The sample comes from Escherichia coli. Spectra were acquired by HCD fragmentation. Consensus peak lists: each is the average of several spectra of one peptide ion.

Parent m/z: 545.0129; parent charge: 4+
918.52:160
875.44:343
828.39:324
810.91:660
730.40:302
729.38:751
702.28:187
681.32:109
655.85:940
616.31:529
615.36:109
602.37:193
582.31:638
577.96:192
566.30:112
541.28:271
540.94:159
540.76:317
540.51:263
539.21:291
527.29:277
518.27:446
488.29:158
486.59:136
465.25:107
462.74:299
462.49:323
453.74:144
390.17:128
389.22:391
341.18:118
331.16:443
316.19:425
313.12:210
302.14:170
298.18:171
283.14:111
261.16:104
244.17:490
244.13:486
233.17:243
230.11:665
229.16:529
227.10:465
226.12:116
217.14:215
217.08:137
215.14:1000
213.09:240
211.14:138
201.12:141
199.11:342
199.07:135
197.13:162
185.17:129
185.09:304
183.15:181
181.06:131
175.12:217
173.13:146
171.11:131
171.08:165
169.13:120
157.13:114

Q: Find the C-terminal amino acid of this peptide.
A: Arginine [R].

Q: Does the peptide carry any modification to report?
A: Modifications to report: none.

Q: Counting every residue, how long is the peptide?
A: Residue count: 17.

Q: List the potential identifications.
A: QSDPEYFFKEEERLFGR, 99%

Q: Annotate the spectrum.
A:
655.85 → y10++
729.38 → y11++
810.91 → y12++
582.31 → y9++
616.31 → y14+++
518.27 → y8++
316.19 → y5-NH3++
389.22 → y6++
875.44 → y13++
462.49 → y14++++
540.76 → prec-NH3++++
462.74 → y14++++ isotope
539.21 → b5-H2O
540.51 → prec-H2O++++
175.12 → y1
313.12 → b3-H2O
702.28 → b6-H2O
453.74 → y7++
486.59 → y11+++
199.07 → b2-NH3
390.17 → internal PEY